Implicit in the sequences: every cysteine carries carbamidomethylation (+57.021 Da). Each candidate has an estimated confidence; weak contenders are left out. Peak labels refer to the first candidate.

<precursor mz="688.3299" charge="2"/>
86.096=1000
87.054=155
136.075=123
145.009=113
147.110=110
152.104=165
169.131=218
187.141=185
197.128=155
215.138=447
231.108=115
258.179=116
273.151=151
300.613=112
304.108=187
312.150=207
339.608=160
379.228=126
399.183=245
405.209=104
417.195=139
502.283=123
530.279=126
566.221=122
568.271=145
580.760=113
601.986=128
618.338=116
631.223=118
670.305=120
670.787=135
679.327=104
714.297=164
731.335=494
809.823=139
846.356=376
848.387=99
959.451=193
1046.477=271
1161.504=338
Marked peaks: immonium L/I at 86.10 | immonium Y at 136.08 | a2 at 187.14 | b2-H2O at 197.13 | b2 at 215.14 | b3-H2O at 312.15 | b4-H2O at 399.18 | y3 at 405.21 | b4 at 417.20 | a5 at 502.28 | b5 at 530.28 | y4 at 568.27 | parent-H2O^2+ at 679.33 | y5-NH3 at 714.30 | y5 at 731.34 | y6 at 846.36 | y7 at 959.45 | y8 at 1046.48 | y9 at 1161.50
Call: LTDSLDYYETR
Match confidence: 0.90
Could also be: n/a
Formula: C60H90N14O23
Precursor mass error: +10.8 ppm
Explained intensity: 64%
Cleavages seen: 7 of 10
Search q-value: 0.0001
From protein: DUF8130 domain-containing protein (HFX_0570, I3R235)
Protein positions: 305-315
Taxon: Haloferax mediterranei

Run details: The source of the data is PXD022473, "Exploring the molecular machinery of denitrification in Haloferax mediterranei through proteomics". This one is from Haloferax mediterranei ATCC 33500. Membrane pellet solubilised with Triton X-100, enriched by DEAE-Sepharose then Q-Sepharose; TCA precipitation, reduction, alkylation, trypsin in-solution digestion, C18 desalting; Agilent 1290 LC with AdvanceBio peptide mapping column, 6550 QTOF, positive ESI, Auto MS/MS top 20. Sample conditions: strain: R-4 (ATCC 33500); material: membrane fraction (detergent micelles); genotype: wild type; treatment: anaerobic with 50 mM nitrate (denitrifying); time: 6 days anaerobic incubation; medium: 20% salt water with 0.5% yeast extract; extract: Triton X-100 solubilised membrane proteins; method: reversed-phase peptide LC, positive ESI QTOF, Auto MS/MS. Proteins were subjected to digestion with trypsin. The spectra were recorded with CID fragmentation.